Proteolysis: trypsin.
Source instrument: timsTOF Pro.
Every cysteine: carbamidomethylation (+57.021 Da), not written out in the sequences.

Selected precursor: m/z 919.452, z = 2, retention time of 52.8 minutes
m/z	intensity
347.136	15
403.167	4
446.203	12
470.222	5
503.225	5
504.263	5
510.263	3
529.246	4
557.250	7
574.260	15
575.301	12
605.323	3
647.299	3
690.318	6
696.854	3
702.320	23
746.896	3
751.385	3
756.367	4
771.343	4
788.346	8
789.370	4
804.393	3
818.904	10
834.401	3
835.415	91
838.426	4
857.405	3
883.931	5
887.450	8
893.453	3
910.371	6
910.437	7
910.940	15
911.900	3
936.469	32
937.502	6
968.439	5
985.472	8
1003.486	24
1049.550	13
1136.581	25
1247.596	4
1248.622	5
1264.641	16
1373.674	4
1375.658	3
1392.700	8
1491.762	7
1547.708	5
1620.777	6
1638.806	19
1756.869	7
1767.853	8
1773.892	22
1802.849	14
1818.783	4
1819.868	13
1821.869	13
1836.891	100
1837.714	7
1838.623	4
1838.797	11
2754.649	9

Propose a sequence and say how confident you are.
AQM(+15.99)VQQSLTPYAEDLK
Assignment confidence: 0.99

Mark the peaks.
y4 at 504.263, y5 at 575.301, y7 at 835.415, y8 at 936.469, y9 at 1049.550, y10 at 1136.581, y11 at 1264.641, y12 at 1392.700, y12++ at 696.854, y13 at 1491.762, y14 at 1638.806, y15++ at 883.931, b3 at 347.136, b4 at 446.203, b5 at 574.260, b6 at 702.320, b9 at 1003.486, y11-NH3 at 1247.596, y12-NH3 at 1375.658, y14-H2O at 1620.777, b5-CH4SO at 510.263, b7-H2O at 771.343, b9-H2O at 985.472, prec-CH4SO++ at 887.450, prec-H2O++ at 910.437, prec-NH3++ at 910.940, int QM(+15.99)VQ at 503.225

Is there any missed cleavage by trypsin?
No.

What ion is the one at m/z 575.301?
The ion y5 gives the peak at m/z 575.301; it corresponds to the last 5 residues (AEDLK), charge 1+.

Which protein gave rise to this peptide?
Apolipoprotein A-I-like (LOC113116736, A0A6P6R606, Carassius auratus), residues 215 to 230; the same sequence is also encoded elsewhere (other genes: 1).

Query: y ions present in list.
y4, y5, y7, y8, y9, y10, y11, y12, y13, y14 and y15.